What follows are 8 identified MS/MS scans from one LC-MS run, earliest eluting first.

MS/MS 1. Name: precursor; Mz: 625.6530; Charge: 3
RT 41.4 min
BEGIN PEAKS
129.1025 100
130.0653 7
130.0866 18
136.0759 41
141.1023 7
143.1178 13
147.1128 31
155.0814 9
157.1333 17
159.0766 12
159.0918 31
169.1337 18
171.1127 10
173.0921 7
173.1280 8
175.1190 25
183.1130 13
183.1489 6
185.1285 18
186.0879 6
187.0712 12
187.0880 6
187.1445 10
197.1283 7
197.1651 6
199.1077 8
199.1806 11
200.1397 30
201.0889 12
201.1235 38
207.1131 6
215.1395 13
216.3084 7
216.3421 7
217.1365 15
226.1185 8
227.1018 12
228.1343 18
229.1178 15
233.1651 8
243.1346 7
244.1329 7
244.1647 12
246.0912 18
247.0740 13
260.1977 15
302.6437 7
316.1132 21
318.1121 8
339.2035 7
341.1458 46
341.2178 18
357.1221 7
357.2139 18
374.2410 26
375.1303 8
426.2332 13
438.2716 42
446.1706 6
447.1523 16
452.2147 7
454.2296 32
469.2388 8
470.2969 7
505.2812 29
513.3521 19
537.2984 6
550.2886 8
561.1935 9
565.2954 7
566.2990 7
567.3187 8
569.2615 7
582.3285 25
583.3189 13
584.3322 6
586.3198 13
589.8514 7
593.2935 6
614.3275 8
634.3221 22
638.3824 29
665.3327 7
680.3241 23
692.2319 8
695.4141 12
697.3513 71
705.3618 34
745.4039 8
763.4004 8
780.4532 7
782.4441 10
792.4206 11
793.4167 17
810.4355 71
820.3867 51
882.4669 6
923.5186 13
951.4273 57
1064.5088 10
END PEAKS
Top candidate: DLKPENILMDAEMNIK picked at isotope +1
How sure: near certain
Intensity explained: 52%
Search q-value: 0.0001
Protein: phosphorylase kinase (EmuJ_001095600, A0A068YEL2)
Measured neutral mass: 1873.937 Da (M+1 peak)
Ion assignments: 147.1128 (y1); 260.1977 (y2); 374.2410 (y3); 505.2812 (y4); 634.3221 (y5); 705.3618 (y6); 820.3867 (y7); 951.4273 (y8); 1064.5088 (y9); 229.1178 (b2); 357.2139 (b3); 697.3513 (b6); 810.4355 (b7); 923.5186 (b8); 129.1025 (y1-H2O); 130.0866 (y1-NH3); 339.2035 (b3-H2O); 565.2954 (b5-H2O); 680.3241 (b6-NH3); 792.4206 (b7-H2O); 793.4167 (b7-NH3); 201.1235 (a2); 782.4441 (a7); 316.1132 (internal DAE); 318.1121 (internal MDA); 341.1458 (internal PEN); 341.2178 (internal NIL); 357.1221 (internal EMN-H2O); 375.1303 (internal EMN); 446.1706 (internal AEMN); 447.1523 (internal MDAE); 454.2296 (internal PENI); 469.2388 (internal KPEN); 566.2990 (b5-H2O isotope)

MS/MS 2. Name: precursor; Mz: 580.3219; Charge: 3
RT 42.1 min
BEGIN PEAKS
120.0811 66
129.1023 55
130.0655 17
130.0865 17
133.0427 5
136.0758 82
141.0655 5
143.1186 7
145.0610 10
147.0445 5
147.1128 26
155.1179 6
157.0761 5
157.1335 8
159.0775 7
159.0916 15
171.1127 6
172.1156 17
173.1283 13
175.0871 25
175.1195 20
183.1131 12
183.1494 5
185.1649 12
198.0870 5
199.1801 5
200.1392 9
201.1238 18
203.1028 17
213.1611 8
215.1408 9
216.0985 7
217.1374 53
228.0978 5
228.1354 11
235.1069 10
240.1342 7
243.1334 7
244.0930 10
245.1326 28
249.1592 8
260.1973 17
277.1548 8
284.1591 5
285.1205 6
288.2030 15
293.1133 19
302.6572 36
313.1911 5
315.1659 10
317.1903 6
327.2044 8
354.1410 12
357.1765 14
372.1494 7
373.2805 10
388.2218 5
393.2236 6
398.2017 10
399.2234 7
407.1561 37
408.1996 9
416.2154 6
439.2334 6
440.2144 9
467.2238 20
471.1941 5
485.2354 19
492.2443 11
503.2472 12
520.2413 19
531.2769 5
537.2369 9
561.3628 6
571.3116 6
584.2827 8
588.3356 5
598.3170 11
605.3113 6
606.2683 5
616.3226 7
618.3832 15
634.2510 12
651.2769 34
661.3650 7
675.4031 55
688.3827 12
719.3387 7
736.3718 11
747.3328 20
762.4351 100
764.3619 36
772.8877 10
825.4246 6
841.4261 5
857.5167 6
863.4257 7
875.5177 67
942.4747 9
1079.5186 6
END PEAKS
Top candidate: MLYENIVLSGGSTLLK picked at isotope +1
How sure: near certain
Intensity explained: 60%
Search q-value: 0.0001
Protein: Beta centractin (EmuJ_000994000, A0A068YIV9)
Measured neutral mass: 1737.944 Da (M+1 peak)
Ion assignments: 147.1128 (y1); 260.1973 (y2); 373.2805 (y3); 561.3628 (y5); 618.3832 (y6); 675.4031 (y7); 762.4351 (y8); 875.5177 (y9); 245.1326 (b2); 408.1996 (b3); 537.2369 (b4); 651.2769 (b5); 764.3619 (b6); 863.4257 (b7); 129.1023 (y1-H2O); 130.0865 (y1-NH3); 857.5167 (y9-H2O); 634.2510 (b5-NH3); 747.3328 (b6-NH3); 217.1374 (a2); 736.3718 (a6); 145.0610 (internal SG); 173.1283 (internal LS-CO); 183.1131 (internal LS-H2O); 185.1649 (internal IV-CO); 200.1392 (internal NI-CO); 201.1238 (internal LS); 213.1611 (internal IV); 215.1408 (internal TL); 216.0985 (internal EN-CO); 228.1354 (internal NI); 244.0930 (internal EN); 249.1592 (internal LY-CO); 277.1548 (internal LY); 293.1133 (internal YE); 315.1659 (internal LSGG); 327.2044 (internal NIV); 357.1765 (internal ENI); 407.1561 (internal YEN); 520.2413 (internal LYEN); 136.0758 (imm. Y)

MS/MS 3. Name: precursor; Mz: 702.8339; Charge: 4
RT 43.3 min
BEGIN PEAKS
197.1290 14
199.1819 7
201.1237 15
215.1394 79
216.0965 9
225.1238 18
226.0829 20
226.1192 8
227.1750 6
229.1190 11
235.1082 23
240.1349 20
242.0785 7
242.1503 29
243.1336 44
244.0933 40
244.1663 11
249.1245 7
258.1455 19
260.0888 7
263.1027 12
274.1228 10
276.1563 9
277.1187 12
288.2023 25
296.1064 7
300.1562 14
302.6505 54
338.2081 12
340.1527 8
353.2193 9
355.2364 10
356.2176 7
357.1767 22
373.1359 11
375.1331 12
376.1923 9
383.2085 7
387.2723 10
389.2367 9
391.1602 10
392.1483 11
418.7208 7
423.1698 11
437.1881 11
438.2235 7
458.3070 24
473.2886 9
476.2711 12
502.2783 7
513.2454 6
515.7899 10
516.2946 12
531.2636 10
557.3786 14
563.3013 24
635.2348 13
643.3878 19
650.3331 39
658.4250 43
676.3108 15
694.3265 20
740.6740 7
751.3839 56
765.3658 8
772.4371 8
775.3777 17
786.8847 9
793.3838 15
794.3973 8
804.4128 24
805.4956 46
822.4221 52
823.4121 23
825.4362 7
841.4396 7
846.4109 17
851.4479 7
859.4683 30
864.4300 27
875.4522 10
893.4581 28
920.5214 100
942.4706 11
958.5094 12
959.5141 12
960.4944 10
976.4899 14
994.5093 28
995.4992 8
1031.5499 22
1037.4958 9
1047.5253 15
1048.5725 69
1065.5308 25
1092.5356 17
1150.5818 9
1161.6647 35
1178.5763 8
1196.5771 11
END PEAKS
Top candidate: EKLC[+57.0215]YVALDFENEMATAATSSSLEK picked at isotope +1
How sure: very likely
Intensity explained: 37%
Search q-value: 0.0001
Measured neutral mass: 2807.306 Da (M+1 peak)
Ion assignments: 276.1563 (y2); 389.2367 (y3); 476.2711 (y4); 563.3013 (y5); 650.3331 (y6); 751.3839 (y7); 376.1923 (y7++); 822.4221 (y8); 893.4581 (y9); 994.5093 (y10); 1065.5308 (y11); 1196.5771 (y12); 258.1455 (b2); 531.2636 (b4); 694.3265 (b5); 793.3838 (b6); 864.4300 (b7); 1092.5356 (b9); 804.4128 (y8-H2O); 875.4522 (y9-H2O); 438.2235 (y9-H2O++); 976.4899 (y10-H2O); 1047.5253 (y11-H2O); 1178.5763 (y12-H2O); 240.1349 (b2-H2O); 353.2193 (b3-H2O); 513.2454 (b4-H2O); 676.3108 (b5-H2O); 775.3777 (b6-H2O); 846.4109 (b7-H2O); 959.5141 (b8-H2O); 960.4944 (b8-NH3); 300.1562 (internal ALD); 373.1359 (internal ENE); 375.1331 (internal NEM); 391.1602 (internal FEN); 392.1483 (internal DFE); 423.1698 (internal C[+57.0215]YV); 437.1881 (internal LC[+57.0215]Y)

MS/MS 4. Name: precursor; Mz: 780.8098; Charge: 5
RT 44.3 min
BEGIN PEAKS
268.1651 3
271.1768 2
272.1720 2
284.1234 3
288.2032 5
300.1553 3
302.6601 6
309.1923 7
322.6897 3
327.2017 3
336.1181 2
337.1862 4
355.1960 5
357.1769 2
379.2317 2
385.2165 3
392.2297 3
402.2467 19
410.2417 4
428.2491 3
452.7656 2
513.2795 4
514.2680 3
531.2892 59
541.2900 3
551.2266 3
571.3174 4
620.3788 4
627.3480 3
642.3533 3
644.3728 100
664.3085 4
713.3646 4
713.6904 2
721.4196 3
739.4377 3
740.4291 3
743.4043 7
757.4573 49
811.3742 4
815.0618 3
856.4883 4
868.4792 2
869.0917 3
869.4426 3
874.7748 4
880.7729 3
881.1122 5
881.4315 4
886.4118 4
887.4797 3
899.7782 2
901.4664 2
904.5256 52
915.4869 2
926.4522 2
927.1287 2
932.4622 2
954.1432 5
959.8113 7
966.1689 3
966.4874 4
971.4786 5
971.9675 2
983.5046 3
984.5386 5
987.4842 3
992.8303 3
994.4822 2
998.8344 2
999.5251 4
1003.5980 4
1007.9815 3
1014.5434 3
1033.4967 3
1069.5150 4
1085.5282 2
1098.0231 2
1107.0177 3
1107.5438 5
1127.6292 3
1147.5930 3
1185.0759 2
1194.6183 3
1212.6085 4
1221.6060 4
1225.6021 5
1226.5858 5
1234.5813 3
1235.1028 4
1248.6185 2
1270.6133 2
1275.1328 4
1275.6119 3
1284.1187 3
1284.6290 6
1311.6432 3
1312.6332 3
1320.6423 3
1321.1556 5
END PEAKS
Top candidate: ELGKPITFLKDCVGPEVEAACKDPTPGTVFLLENLR
How sure: very likely
Intensity explained: 58%
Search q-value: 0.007
Protein: Phosphoglycerate kinase (EmuJ_001043100, A0A068YDR2)
Measured neutral mass: 3899.013 Da
Ion assignments: 288.2032 (y2); 402.2467 (y3); 531.2892 (y4); 644.3728 (y5); 322.6897 (y5++); 757.4573 (y6); 379.2317 (y6++); 904.5256 (y7); 452.7656 (y7++); 1003.5980 (y8); 300.1553 (b3); 428.2491 (b4); 739.4377 (b7); 966.4874 (b28+++); 271.1768 (y2-NH3); 385.2165 (y3-NH3); 513.2795 (y4-H2O); 627.3480 (y5-NH3); 740.4291 (y6-NH3); 1321.1556 (y25-NH3++); 410.2417 (b4-H2O); 620.3788 (b6-H2O); 721.4196 (b7-H2O); 284.1234 (internal GPE); 355.1960 (internal PGTV); 357.1769 (internal LEN)

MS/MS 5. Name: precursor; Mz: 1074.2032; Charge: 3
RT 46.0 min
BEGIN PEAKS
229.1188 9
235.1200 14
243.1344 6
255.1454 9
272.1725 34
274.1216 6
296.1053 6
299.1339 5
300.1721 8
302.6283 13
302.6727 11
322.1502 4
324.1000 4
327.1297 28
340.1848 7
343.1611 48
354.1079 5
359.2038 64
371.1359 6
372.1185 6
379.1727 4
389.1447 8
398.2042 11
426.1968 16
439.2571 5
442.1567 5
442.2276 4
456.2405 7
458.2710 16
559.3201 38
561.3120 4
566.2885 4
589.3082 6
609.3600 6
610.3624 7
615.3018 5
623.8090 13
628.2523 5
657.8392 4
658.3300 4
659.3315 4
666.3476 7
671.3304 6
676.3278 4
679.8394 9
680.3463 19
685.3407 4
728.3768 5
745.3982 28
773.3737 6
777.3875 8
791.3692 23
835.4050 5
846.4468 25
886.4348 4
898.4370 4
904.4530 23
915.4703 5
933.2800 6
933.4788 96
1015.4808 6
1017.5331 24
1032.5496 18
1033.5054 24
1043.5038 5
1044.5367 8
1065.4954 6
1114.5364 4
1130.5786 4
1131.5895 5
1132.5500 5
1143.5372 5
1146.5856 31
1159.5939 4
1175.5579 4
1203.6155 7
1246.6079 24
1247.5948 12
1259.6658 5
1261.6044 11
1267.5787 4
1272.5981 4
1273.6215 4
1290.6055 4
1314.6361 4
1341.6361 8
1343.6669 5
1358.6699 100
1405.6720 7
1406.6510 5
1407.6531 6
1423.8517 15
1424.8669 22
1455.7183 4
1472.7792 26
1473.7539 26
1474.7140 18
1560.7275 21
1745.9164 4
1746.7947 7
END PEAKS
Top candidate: NVEIPHSGPLSDLLWSDPDNVSTWTVSPR picked at isotope +2
How sure: near certain
Intensity explained: 66%
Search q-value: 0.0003
Protein: Serine/threonine-protein phosphatase (EmuJ_000763800, A0A068YCL9)
Measured neutral mass: 3219.588 Da (M+2 peak)
Ion assignments: 272.1725 (y2); 359.2038 (y3); 458.2710 (y4); 559.3201 (y5); 745.3982 (y6); 846.4468 (y7); 933.4788 (y8); 1032.5496 (y9); 1146.5856 (y10); 1261.6044 (y11); 1358.6699 (y12); 679.8394 (y12++); 1560.7275 (y14); 1746.7947 (y15); 343.1611 (b3); 456.2405 (b4); 777.3875 (b7); 1044.5367 (b10); 1131.5895 (b11); 566.2885 (b11++); 1246.6079 (b12); 623.8090 (b12++); 680.3463 (b13++); 1472.7792 (b14); 1143.5372 (b21++); 255.1454 (y2-NH3); 728.3768 (y6-NH3); 915.4703 (y8-H2O); 1341.6361 (y12-NH3); 1114.5364 (b11-NH3); 615.3018 (b12-NH3++); 229.1188 (internal VE); 235.1200 (internal PH); 243.1344 (internal EI); 300.1721 (internal LW); 322.1502 (internal PHS); 327.1297 (internal PDN); 340.1848 (internal EIP); 371.1359 (internal WSD-H2O); 379.1727 (internal PHSG); 389.1447 (internal WSD); 426.1968 (internal PDNV); 439.2571 (internal VEIP); 442.1567 (internal DPDN); 589.3082 (internal PHSGPL)

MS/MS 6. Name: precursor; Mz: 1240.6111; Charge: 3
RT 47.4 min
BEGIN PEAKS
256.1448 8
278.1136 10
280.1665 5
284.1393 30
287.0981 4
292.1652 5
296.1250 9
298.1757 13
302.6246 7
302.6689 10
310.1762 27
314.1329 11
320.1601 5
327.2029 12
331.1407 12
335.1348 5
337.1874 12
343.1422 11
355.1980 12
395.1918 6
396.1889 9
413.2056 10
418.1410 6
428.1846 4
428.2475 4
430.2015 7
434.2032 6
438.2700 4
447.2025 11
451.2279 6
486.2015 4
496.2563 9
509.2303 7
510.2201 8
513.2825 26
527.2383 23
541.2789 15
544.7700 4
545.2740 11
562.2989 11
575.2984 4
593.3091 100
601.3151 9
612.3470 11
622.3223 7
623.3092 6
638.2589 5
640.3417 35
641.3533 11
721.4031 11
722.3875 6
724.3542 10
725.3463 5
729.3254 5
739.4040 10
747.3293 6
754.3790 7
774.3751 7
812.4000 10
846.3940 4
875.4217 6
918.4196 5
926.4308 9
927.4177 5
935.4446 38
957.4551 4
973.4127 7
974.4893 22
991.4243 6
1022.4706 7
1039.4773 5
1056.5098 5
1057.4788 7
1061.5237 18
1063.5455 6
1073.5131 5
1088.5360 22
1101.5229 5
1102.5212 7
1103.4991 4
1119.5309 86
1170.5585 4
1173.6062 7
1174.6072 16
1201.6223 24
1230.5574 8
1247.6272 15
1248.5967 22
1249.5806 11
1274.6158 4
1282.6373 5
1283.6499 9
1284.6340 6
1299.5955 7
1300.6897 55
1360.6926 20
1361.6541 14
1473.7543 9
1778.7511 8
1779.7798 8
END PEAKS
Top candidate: KVGYNPDTVNIVPISGWVGDNMLEPSPNMPWYK picked at isotope +2
How sure: very likely
Alternative assignments: KVGYNPDTVNIVPISGWVGDN[+0.9840]MLEPSPNMPWYK picked at isotope +1 - long shot
Either deamidation, or the instrument picked a heavier isotope.
Intensity explained: 62%
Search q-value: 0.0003
Measured neutral mass: 3718.811 Da (M+2 peak)
Ion assignments (best match): 310.1762 (y2); 496.2563 (y3); 593.3091 (y4); 724.3542 (y5); 935.4446 (y7); 1022.4706 (y8); 1119.5309 (y9); 1361.6541 (y11); 562.2989 (b5); 774.3751 (b7); 875.4217 (b8); 974.4893 (b9); 1088.5360 (b10); 544.7700 (b10++); 1201.6223 (b11); 601.3151 (b11++); 1300.6897 (b12); 292.1652 (y2-H2O); 575.2984 (y4-H2O); 918.4196 (y7-NH3); 1101.5229 (y9-H2O); 1230.5574 (y10-H2O); 545.2740 (b5-NH3); 256.1448 (internal PW-CO); 278.1136 (internal YN); 280.1665 (internal PIS-H2O); 284.1393 (internal PW); 287.0981 (internal GDN); 296.1250 (internal PDT-H2O); 298.1757 (internal PIS); 314.1329 (internal PDT); 320.1601 (internal VGY); 327.2029 (internal VNI); 331.1407 (internal SGW); 335.1348 (internal GYN); 343.1422 (internal PNM); 355.1980 (internal PISG); 396.1889 (internal PSPN); 413.2056 (internal PDTV); 418.1410 (internal GDNM); 428.2475 (internal TVNI); 434.2032 (internal VGYN); 447.2025 (internal PWY); 541.2789 (internal PISGW); 640.3417 (internal PISGWV); 1102.5212 (y9-H2O isotope)

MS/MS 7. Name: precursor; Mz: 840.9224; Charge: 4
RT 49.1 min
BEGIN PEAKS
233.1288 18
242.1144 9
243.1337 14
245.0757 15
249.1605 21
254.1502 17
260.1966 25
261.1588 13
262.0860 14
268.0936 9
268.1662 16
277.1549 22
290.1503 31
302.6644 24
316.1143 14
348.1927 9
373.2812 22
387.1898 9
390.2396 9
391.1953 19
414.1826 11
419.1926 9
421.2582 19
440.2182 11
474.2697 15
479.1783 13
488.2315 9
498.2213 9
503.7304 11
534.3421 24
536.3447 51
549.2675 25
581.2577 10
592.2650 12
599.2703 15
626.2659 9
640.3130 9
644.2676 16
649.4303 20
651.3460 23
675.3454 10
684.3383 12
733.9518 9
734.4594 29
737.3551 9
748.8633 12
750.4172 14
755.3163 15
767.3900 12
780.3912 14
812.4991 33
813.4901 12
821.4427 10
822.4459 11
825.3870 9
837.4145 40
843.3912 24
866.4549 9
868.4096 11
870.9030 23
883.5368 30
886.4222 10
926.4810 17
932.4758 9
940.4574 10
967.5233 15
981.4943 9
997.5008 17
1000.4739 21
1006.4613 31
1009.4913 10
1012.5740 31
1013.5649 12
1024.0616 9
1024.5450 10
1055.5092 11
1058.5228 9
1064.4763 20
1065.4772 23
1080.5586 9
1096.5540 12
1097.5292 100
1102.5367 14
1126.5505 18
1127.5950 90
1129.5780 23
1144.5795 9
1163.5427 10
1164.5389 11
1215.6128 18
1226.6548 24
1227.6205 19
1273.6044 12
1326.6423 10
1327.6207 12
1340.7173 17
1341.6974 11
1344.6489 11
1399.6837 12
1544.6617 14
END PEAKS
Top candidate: AFAESAQLHFIETSALDSTNVDEAYIYLLK picked at isotope +1
How sure: very likely
Intensity explained: 33%
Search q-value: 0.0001
Protein: Ras-related protein Rab-25 (EmuJ_000349500, A0A068XW28)
Measured neutral mass: 3359.660 Da (M+1 peak)
Ion assignments: 260.1966 (y2); 373.2812 (y3); 536.3447 (y4); 649.4303 (y5); 812.4991 (y6); 883.5368 (y7); 1012.5740 (y8); 1127.5950 (y9); 1226.6548 (y10); 1340.7173 (y11); 1129.5780 (y20++); 290.1503 (b3); 419.1926 (b4); 1102.5367 (b10); 1215.6128 (b11); 1344.6489 (b12); 1326.6423 (b12-H2O); 1327.6207 (b12-NH3); 1058.5228 (b20-H2O++); 391.1953 (a4); 316.1143 (internal DEA); 348.1927 (internal AYI); 387.1898 (internal SALD); 390.2396 (internal IYL); 440.2182 (internal YIY); 479.1783 (internal DEAY)

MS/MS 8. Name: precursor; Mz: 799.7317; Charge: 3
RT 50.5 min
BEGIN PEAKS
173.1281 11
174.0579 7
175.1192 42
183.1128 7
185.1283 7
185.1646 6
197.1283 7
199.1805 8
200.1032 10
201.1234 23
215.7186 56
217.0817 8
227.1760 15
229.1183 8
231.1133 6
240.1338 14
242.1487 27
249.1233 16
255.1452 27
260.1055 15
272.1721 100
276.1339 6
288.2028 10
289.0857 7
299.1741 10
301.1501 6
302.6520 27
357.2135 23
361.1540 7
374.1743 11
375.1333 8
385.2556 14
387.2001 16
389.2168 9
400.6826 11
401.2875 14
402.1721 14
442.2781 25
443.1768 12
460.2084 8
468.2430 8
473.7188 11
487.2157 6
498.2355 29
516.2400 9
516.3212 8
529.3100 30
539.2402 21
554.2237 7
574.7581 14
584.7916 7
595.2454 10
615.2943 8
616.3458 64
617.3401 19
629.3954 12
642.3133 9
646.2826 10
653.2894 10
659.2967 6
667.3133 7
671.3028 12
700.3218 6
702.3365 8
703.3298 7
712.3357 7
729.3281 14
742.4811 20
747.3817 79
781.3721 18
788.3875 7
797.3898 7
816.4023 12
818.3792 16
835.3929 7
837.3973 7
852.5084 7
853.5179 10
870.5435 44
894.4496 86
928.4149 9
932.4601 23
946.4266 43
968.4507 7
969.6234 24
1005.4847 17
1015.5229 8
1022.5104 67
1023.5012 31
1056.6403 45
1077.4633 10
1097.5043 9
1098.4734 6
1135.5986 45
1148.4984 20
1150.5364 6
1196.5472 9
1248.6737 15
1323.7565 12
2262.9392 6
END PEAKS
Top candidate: VTMQDATAQMAILQFMSSGLPR picked at isotope +1
How sure: near certain
Intensity explained: 51%
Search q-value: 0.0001
Protein: Aconitate hydratase, mitochondrial (EmuJ_000158800, A0A087VZY6)
Measured neutral mass: 2396.173 Da (M+1 peak)
Ion assignments: 175.1192 (y1); 272.1721 (y2); 385.2556 (y3); 442.2781 (y4); 529.3100 (y5); 616.3458 (y6); 747.3817 (y7); 894.4496 (y8); 1022.5104 (y9); 1135.5986 (y10); 1248.6737 (y11); 201.1234 (b2); 646.2826 (b6); 818.3792 (b8); 946.4266 (b9); 1077.4633 (b10); 1148.4984 (b11); 255.1452 (y2-NH3); 1005.4847 (y9-NH3); 183.1128 (b2-H2O); 729.3281 (b7-H2O); 928.4149 (b9-H2O); 173.1281 (a2); 185.1283 (internal AI); 199.1805 (internal IL-CO); 200.1032 (internal AQ); 227.1760 (internal IL); 242.1487 (internal LQ); 260.1055 (internal MQ); 276.1339 (internal QF); 301.1501 (internal TAQ); 361.1540 (internal TMQ); 375.1333 (internal MQD); 389.2168 (internal LQF)

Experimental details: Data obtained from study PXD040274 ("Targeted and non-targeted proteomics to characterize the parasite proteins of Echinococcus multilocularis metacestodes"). The material is from Echinococcus multilocularis. Sample details: material: metacestode vesicle tissue; method: nanoLC C18, Q Exactive, data-dependent label-free. The digest was prepared with trypsin. Ion dissociation was performed by HCD.